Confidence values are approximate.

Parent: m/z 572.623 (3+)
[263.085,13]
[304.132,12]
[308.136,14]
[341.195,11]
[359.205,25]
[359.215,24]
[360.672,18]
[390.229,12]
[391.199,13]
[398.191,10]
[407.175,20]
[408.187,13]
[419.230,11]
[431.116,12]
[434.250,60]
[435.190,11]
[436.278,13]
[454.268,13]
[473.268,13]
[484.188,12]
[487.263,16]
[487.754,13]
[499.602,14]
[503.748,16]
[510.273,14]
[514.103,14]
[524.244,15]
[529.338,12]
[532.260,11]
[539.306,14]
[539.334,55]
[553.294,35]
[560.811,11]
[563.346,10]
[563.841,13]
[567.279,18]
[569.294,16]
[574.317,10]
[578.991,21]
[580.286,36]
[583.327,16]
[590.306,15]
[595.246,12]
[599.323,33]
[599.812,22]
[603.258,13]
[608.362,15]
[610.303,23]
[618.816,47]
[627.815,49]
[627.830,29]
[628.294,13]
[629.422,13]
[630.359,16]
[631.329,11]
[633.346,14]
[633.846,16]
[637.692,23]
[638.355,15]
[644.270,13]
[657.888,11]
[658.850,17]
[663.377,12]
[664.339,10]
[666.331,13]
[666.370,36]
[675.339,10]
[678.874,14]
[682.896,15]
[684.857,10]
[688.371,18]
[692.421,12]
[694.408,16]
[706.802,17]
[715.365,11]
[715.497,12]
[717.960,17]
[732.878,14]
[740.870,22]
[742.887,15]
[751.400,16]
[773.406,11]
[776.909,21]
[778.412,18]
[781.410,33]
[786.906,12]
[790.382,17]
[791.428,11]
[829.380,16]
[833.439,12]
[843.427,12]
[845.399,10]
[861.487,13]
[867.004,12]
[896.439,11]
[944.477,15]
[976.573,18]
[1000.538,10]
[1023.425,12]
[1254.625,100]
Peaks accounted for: y3 at 359.205, y4 at 553.294, y5 at 666.370, y6 at 781.410, y6²⁺ at 391.199, y7 at 944.477, y11 at 1254.625, y11²⁺ at 627.815, y15²⁺ at 776.909, y3-H2O at 341.195, y10-H2O²⁺ at 590.306, y11-H2O²⁺ at 618.816, y12-H2O²⁺ at 675.339, int GVYD at 435.190
Top candidate: YGAGIGPGVYDIH[+57.0215]SPR [tentative, 40%]; else another sequence or form [tentative, 60%]
Measured neutral mass: 1714.847 Da

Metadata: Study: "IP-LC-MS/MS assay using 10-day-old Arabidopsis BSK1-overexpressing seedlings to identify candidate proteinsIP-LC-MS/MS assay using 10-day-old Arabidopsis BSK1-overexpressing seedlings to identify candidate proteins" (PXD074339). Biological source: Arabidopsis thaliana. Conditions of this sample: material: seedlings; time: 10 days; extract: anti-GFP immunoprecipitation. Digestion was done with trypsin. Instrument = timsTOF Pro; fragmentation = CID.